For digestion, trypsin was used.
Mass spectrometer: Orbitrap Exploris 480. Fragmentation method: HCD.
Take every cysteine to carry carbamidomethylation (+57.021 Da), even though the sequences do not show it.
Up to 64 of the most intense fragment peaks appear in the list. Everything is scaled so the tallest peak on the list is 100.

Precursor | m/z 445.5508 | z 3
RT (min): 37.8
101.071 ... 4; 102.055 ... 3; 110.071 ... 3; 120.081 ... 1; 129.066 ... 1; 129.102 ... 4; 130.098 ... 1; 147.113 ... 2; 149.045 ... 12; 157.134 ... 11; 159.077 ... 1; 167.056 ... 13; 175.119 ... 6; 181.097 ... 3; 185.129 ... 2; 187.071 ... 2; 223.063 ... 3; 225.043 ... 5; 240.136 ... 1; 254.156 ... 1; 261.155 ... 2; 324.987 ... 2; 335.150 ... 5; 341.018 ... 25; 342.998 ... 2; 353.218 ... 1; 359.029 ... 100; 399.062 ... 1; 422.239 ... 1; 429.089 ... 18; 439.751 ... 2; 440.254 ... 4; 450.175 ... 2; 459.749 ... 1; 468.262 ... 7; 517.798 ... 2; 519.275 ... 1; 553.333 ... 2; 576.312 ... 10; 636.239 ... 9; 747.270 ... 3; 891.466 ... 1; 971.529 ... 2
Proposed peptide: EKVTLQGEDCR
Confidence in the match: very likely, 90%
Chemical formula: C53H91N17O21S; Theoretical neutral mass: 1333.6296 Da; Error: +0.7 ppm; Share of listed intensity explained: 14%; Cleavages seen: 4 of 10; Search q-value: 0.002; Observed mass: 1333.631 Da; Stretches of unproven order: E1-Q6, G7-E8
Peak assignments: 101.071 immonium Q; 102.055 a1; 175.119 y1; 240.136 b2-H2O; 335.150 y2; 440.254 b4-H2O; 450.175 y3; 553.333 b5-H2O; 636.239 y5; 747.270 y6-NH3